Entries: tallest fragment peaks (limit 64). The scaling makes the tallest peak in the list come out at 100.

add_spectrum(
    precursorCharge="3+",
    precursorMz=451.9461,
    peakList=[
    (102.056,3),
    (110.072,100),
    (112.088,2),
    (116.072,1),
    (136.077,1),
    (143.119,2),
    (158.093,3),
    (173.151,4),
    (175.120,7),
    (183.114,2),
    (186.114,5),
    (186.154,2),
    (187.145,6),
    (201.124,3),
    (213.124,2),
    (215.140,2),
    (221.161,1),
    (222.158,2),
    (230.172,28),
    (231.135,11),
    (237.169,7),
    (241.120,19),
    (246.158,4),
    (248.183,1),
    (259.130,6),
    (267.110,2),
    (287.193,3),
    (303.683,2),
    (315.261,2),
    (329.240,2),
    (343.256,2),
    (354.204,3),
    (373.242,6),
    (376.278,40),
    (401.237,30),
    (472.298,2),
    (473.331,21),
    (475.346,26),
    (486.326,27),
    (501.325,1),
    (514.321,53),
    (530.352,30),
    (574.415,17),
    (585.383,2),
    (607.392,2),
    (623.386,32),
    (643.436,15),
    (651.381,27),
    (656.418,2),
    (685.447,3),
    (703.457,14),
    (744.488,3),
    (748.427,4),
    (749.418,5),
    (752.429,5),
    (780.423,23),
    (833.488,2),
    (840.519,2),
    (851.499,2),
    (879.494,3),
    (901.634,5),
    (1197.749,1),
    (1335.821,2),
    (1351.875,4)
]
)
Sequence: [+229.1629]-GNLHEVVK[+229.1629] (very strong)
PTMs: a TMT 6/10/11-plex tag on the N-terminus and a TMT 6/10/11-plex tag on K8
Molecular formula: C55[13C]8H106N14[15N]2O16
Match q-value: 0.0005
From protein: Cell division protein FtsA (ftsA, Q0K6M8)
Protein positions: 357-364
Species: Cupriavidus necator
Measured neutral mass: 1352.816 Da
Residues whose order the peaks leave open: none
Peak annotations: 102.06 [Imm-E] | 110.07 [Imm-H] | 230.17 [intact tag] | 267.11 [internal-HE] | 287.19 [b1] | 373.24 [a2] | 376.28 [y1] | 401.24 [b2] | 475.35 [y2] | 486.33 [a3] | 514.32 [b3] | 574.42 [y3] | 623.39 [a4] | 651.38 [b4] | 685.45 [y4-H2O] | 703.46 [y4] | 752.43 [a5] | 780.42 [b5] | 840.52 [y5] | 851.50 [a6] | 879.49 [b6]

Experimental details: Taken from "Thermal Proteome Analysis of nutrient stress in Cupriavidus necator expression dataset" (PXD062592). Source species: Cupriavidus necator H16. Digested with trypsin. Data were collected on Q Exactive. Peaks come from MaxQuant's processed lists, in which most multiply charged fragments are given as 1+.